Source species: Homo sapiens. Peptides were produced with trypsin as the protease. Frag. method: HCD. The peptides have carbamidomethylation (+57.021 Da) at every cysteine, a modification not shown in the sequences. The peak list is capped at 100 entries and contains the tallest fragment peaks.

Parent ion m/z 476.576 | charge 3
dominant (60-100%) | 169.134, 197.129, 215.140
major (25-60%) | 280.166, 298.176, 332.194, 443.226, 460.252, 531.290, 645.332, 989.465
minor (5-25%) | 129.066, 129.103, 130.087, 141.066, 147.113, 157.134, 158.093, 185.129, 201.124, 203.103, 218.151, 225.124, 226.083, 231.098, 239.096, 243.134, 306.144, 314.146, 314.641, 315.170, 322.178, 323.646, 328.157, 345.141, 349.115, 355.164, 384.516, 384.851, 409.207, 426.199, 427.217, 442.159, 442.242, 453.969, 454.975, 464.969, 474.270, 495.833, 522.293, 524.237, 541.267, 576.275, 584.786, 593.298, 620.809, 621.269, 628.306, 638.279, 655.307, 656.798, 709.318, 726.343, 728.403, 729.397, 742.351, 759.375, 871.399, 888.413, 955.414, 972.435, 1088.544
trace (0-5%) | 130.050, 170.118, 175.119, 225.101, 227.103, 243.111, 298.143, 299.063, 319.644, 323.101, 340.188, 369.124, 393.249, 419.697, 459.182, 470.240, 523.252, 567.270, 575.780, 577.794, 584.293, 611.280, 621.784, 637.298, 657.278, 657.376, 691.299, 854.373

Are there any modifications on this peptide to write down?
Nope.

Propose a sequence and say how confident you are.
ELPVTENNAQNAK
Confidence: 0.99
Competing matches: none

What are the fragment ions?
129.103 -> y1-H2O+ | 130.087 -> y1-NH3+ | 147.113 -> y1+ | 169.134 -> internal PV-CO | 197.129 -> internal PV | 201.124 -> y2-NH3+ | 203.103 -> internal TE-CO | 215.140 -> a2+ | 218.151 -> y2+ | 225.124 -> b2-H2O+ | 231.098 -> internal TE | 243.111 -> internal QN | 243.134 -> b2+ | 280.166 -> internal PVT-H2O | 298.176 -> internal PVT | 314.146 -> internal NAQ | 315.170 -> y3-NH3+ | 322.178 -> b3-H2O+ | 332.194 -> y3+ | 340.188 -> b3+ | 345.141 -> internal TEN | 427.217 -> internal PVTE | 442.242 -> y4-H2O+ | 443.226 -> y4-NH3+ | 459.182 -> internal TENN | 460.252 -> y4+ | 522.293 -> b5-H2O+ | 531.290 -> y5+ | 541.267 -> internal PVTEN | 584.293 -> y11-H2O++ | 584.786 -> y11-NH3++ | 593.298 -> y11++ | 628.306 -> y6-NH3+ | 645.332 -> y6+ | 655.307 -> internal PVTENN | 742.351 -> y7-NH3+ | 759.375 -> y7+ | 871.399 -> y8-NH3+ | 888.413 -> y8+ | 972.435 -> y9-NH3+ | 989.465 -> y9+ | 1088.544 -> y10+

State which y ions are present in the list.
y1, y2, y3, y4, y5, y6, y7, y8, y9, y10 and y11.